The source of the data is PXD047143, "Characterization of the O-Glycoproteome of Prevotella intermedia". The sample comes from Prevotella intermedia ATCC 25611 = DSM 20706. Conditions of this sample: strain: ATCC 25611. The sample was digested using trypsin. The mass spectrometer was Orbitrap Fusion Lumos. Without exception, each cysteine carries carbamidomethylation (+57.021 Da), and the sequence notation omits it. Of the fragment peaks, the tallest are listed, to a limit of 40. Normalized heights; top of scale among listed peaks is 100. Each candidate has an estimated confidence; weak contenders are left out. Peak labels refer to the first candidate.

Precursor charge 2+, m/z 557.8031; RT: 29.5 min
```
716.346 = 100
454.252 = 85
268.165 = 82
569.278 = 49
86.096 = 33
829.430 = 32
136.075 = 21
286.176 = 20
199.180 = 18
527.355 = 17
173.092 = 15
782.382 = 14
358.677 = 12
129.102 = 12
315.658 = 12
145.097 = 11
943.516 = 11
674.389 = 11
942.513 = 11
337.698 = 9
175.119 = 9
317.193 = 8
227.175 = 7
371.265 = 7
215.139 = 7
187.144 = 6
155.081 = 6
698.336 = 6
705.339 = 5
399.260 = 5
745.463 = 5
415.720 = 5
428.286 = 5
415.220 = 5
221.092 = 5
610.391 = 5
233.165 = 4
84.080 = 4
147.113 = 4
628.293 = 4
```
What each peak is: y1+ +R at 175.119, y3+ +AA at 317.193, y4+ +H at 454.252, y5+ +D at 569.278, y6+ +F at 716.346, y6++ at 358.677, y7+ +I at 829.430, y7++ at 415.220, y8+ +L at 942.513, b2+ +AT at 173.092, b3+ +L at 286.176, b4+ +I at 399.260, y6-H2O+ at 698.336, b2-H2O+ at 155.081, b3-H2O+ at 268.165, a2+ at 145.097, a4+ at 371.265, int(TL-CO) at 187.144, int(LI-CO) at 199.180, int(TL) at 215.139, int(LI) at 227.175, Imm-L/I at 86.096, y8+ isotope at 943.516
Suggested sequence: ATLIFDHAAR, probability 99%
Formula: C50H79N15O14
Theoretical neutral mass: 1113.5931 Da
Mass error: -1.3 ppm
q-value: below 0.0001
Residues whose order the peaks leave open: A1-T2